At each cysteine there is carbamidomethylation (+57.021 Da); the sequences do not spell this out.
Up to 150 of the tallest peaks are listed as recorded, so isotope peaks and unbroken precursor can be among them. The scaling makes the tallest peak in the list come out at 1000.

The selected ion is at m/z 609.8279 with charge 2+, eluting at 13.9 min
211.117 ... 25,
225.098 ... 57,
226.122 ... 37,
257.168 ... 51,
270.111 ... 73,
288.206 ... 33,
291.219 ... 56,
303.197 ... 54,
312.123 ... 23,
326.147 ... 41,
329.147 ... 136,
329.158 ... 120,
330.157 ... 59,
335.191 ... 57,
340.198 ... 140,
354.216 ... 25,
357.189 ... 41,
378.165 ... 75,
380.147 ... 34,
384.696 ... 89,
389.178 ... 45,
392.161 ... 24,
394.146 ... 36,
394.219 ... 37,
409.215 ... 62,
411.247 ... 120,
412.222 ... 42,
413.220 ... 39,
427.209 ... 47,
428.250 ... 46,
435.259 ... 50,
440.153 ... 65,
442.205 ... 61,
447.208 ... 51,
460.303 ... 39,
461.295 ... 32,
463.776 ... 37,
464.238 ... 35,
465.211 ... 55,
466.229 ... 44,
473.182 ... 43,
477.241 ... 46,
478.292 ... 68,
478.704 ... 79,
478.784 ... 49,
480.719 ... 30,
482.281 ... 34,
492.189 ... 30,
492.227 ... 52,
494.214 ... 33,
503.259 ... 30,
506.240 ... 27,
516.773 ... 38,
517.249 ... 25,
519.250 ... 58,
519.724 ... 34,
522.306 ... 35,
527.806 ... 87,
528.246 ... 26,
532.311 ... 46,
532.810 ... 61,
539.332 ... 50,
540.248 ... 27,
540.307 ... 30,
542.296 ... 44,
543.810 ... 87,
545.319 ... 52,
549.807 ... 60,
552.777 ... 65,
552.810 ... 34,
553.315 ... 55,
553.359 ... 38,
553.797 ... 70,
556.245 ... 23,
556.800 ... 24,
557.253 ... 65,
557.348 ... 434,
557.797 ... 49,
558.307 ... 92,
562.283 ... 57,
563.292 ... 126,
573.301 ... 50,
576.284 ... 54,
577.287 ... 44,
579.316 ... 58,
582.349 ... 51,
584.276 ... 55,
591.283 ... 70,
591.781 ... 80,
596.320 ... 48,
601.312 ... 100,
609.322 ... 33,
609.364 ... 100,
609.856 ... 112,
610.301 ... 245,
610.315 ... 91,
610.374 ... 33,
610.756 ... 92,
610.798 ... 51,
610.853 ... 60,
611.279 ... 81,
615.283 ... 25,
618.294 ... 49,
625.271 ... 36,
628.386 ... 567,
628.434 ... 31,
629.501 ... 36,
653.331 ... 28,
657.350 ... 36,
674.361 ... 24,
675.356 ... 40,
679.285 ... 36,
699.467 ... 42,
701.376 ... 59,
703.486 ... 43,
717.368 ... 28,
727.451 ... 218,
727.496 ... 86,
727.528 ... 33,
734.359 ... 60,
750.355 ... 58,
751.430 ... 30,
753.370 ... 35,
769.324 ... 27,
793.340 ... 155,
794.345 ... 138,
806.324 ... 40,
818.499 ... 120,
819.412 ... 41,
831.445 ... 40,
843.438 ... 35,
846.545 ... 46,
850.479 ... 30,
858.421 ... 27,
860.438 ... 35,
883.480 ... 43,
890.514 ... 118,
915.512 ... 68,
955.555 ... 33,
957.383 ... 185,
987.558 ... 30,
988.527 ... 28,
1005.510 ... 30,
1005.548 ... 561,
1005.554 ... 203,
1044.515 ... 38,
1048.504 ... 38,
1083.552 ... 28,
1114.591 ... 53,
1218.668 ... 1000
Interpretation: NVDYVAPNKAK 0.99
Mods: none
Calculated mass: 1217.6404 Da
Share of listed intensity explained: 34%
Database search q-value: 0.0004
Observed mass: 1217.641 Da
Order not shown by the fragments: P7-K11
Labelled peaks: 557.348 [y5], 628.386 [y6], 727.451 [y7], 890.514 [y8], 1005.548 [y9], 552.810 [y10++], 329.147 [b3], 591.283 [b5], 988.527 [y9-NH3], 543.810 [y10-H2O++], 312.123 [b3-NH3], 563.292 [a5], 601.312 [p-NH3++], 1218.668 [p], 340.198 [int PNK], 477.241 [int VDYV]

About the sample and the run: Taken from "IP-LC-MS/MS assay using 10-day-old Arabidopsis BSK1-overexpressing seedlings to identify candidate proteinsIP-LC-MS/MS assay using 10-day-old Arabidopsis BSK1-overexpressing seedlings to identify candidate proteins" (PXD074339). In terms of species, the sample is from Arabidopsis thaliana. Recorded for this sample: material: seedlings; time: 10 days; extract: anti-GFP immunoprecipitation. Protease: trypsin. Spectra from timsTOF Pro, fragmentation method CID.